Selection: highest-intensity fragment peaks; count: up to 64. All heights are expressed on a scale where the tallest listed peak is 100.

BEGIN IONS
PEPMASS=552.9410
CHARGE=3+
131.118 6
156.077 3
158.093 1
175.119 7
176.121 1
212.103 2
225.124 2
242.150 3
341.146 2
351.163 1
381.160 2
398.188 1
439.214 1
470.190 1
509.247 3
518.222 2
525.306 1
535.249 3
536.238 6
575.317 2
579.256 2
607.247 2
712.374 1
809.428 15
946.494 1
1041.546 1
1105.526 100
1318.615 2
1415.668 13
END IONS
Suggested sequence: LQPNEEHPHGLTER, secure, 99%
PTMs: none
Theoretical neutral mass: 1655.8016 Da
Precursor error: -0.2 ppm
Matched intensity: 29%
Backbone bonds with an ion: 7 of 13
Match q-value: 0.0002
Protein: Probable phosphoketolase (xfp, A0ABY3YVD1)
Residues: 662-675
Precursor neutral mass: 1655.801 Da
Stretches of unproven order: L1-Q2, N4-E6, G10-E13
Interpreted peaks:
175.12	y1+
575.32	y5+
712.37	y6+
809.43	y7+
946.49	y8+
1318.62	y11+
1415.67	y12+
242.15	b2+
158.09	y1-NH3+
225.12	b2-NH3+
341.15	PNE internal
470.19	PNEE internal
607.25	PNEEH internal
176.12	y1+ isotope

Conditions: The sample derives from Streptomyces rimosus subsp. rimosus. Experimental condition: material: cells. Digest: trypsin. Recorded on Q Exactive HF. The peak lists were processed by MaxQuant, which moves fragments of known charge to their 1+ m/z.